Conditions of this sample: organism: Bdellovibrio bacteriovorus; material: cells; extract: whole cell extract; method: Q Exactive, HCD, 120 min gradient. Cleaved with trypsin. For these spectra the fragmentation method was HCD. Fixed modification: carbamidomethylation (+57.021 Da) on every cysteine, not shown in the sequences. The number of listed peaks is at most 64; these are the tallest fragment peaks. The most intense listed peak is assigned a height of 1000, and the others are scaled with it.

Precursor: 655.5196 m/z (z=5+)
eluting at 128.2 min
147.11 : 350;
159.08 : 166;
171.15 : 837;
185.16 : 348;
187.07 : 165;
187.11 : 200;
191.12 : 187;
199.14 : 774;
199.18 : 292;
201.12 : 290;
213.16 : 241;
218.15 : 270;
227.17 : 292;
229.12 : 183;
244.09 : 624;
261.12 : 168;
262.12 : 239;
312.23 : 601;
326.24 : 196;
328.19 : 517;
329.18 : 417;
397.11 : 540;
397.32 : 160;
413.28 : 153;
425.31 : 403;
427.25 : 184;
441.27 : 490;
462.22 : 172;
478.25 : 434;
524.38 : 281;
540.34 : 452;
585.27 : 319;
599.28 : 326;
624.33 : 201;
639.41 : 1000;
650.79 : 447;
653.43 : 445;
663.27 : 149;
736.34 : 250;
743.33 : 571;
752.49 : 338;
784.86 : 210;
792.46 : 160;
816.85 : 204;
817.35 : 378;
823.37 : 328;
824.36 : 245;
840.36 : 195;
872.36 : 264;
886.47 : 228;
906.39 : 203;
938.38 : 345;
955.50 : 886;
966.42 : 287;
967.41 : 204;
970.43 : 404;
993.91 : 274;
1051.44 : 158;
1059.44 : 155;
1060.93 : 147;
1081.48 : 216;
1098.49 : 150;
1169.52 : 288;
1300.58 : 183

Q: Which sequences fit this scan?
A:
* VVILVDIVSAFNQDQM(+15.99)GQMAQFSHHDEAK (99%)

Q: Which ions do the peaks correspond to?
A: 147.11 y(1), 159.08 SA internal, 171.15 a(2), 185.16 VI-CO internal, 187.11 VS internal, 199.14 b(2), 199.18 IL-CO internal, 201.12 y(2)-NH3, 213.16 VI internal, 218.15 y(2), 227.17 IL internal, 229.12 DI internal, 244.09 QD internal, 262.12 FN internal, 312.23 b(3), 326.24 VIL internal, 328.19 LVD internal, 329.18 y(3)-H2O, 397.32 a(4), 425.31 b(4), 427.25 VDIV internal, 441.27 ILVD internal, 462.22 y(4), 524.38 b(5), 585.27 y(10)++, 599.28 y(5), 639.41 b(6), 650.79 y(11)++, 736.34 y(6), 743.33 y(13)++, 752.49 b(7), 816.85 y(14)++, 817.35 y(14)++ M+1, 823.37 y(7), 872.36 y(15)-NH3++, 906.39 y(16)-CH4SO++, 938.38 y(16)++, 970.43 y(8), 993.91 y(17)-NH3++, 1059.44 y(18)++, 1098.49 y(9), 1169.52 y(10), 1300.58 y(11)

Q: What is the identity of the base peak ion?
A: The peak at m/z 639.41 is the ion b(6), which here means the first 6 residues (VVILVD), charge 1+.

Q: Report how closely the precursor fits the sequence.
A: Expected m/z 655.5192; deviation +0.7 ppm.